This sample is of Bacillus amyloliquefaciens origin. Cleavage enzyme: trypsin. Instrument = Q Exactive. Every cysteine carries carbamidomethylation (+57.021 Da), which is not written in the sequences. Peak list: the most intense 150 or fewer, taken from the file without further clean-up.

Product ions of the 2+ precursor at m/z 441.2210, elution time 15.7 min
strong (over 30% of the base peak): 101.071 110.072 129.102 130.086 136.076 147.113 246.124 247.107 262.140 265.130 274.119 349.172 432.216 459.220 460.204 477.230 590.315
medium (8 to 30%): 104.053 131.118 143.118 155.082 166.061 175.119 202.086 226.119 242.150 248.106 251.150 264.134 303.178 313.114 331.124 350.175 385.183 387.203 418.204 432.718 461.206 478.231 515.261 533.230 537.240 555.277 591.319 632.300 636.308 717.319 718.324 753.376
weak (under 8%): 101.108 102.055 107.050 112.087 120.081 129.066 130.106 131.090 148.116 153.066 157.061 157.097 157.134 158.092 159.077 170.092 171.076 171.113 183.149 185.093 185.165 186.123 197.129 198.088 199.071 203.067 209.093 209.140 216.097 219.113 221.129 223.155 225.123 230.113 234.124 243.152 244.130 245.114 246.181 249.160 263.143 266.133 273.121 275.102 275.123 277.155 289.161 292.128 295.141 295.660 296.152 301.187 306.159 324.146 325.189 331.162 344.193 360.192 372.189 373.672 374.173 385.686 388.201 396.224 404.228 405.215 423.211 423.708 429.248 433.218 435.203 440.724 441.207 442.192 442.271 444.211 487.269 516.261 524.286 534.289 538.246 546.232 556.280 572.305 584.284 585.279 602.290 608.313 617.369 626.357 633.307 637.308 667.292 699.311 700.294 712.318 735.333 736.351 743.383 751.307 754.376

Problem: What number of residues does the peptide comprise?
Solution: It has 7 residues.

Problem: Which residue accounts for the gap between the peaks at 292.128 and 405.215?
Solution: gap=113.087; residue=leucine or isoleucine (L/I); residue mass=113.084

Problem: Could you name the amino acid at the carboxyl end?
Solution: Lysine, symbol K.

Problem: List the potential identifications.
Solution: QYIQSDK
Reliability: very strong, 99%

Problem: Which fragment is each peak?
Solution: 460.20 -> y4-NH3; 129.10 -> y1-H2O; 349.17 -> y3; 147.11 -> y1; 432.22 -> precursor-H2O++; 590.32 -> y5; 136.08 -> immonium Y; 130.09 -> y1-NH3; 274.12 -> b2-H2O; 477.23 -> y4; 459.22 -> y4-H2O; 101.07 -> a1; 262.14 -> y2; 432.72 -> precursor-H2O++ isotope; 264.13 -> a2; 717.32 -> b6-H2O; 387.20 -> b3-H2O; 515.26 -> b4-H2O; 461.21 -> y4-NH3 isotope; 591.32 -> y5 isotope; 242.15 -> int. IQ; 753.38 -> y6; 478.23 -> y4 isotope; 331.12 -> int. QSD; 350.18 -> y3 isotope; 718.32 -> b6-H2O isotope; 313.11 -> int. QSD-H2O; 244.13 -> y2-H2O; 735.33 -> b6; 198.09 -> int. QS-H2O; 331.16 -> y3-H2O; 433.22 -> precursor-H2O++ 2nd isotope; 249.16 -> int. YI-CO; 602.29 -> b5-H2O; 292.13 -> b2; 203.07 -> int. SD; 275.10 -> b2-NH3; 275.12 -> b2-H2O isotope; 572.31 -> y5-H2O; 216.10 -> int. QS; 130.11 -> y1-H2O isotope; 516.26 -> b4-H2O isotope; 245.11 -> y2-NH3; 101.11 -> immonium K; 405.22 -> b3; 148.12 -> y1 isotope; 295.66 -> y5++; 754.38 -> y6 isotope; 131.09 -> y1-NH3 isotope; 444.21 -> int. IQSD; 736.35 -> y6-NH3; 277.16 -> int. YI; 230.11 -> y4-H2O++; 263.14 -> y2 isotope; 243.15 -> int. IQ isotope

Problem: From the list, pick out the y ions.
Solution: y1, y2, y3, y4, y5 and y6.